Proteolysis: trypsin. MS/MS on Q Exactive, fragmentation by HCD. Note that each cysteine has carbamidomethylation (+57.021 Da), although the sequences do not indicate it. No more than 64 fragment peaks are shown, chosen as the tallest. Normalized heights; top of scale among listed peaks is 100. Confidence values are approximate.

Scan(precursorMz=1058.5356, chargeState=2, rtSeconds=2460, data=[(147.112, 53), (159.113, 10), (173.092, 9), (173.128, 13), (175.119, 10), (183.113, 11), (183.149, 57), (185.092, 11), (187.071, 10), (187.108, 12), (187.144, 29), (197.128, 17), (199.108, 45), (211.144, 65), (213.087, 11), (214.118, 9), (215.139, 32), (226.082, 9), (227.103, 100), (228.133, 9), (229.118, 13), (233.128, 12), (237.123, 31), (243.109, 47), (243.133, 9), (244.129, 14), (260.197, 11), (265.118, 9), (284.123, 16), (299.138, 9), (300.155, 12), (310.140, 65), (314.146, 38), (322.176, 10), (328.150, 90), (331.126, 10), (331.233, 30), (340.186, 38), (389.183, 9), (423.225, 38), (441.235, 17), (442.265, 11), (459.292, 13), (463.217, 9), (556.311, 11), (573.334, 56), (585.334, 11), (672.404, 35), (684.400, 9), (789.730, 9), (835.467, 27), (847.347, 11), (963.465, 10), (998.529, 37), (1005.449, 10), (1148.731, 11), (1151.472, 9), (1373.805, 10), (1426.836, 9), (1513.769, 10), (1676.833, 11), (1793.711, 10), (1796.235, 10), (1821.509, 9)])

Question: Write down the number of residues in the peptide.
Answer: 19 amino acid residues.

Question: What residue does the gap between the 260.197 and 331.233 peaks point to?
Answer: The match is alanine (A): gap 71.036, residue mass 71.037.

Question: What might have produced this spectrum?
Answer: LPETYGSADALYYVNQAIK, high

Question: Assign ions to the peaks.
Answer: 147.112 is y1 | 260.197 is y2 | 331.233 is y3 | 459.292 is y4 | 573.334 is y5 | 672.404 is y6 | 835.467 is y7 | 998.529 is y8 | 556.311 is y9++ | 211.144 is b2 | 340.186 is b3 | 441.235 is b4 | 1005.449 is b10 | 442.265 is y4-NH3 | 322.176 is b3-H2O | 423.225 is b4-H2O | 183.149 is a2 | 300.155 is DAL internal | 310.140 is PET-H2O internal | 314.146 is NQA internal | 328.150 is PET internal | 331.126 is GSAD internal | 463.217 is DALY internal

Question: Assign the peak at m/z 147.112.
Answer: That's y1 at m/z 147.112, in other words the last residue (K), charge 1+.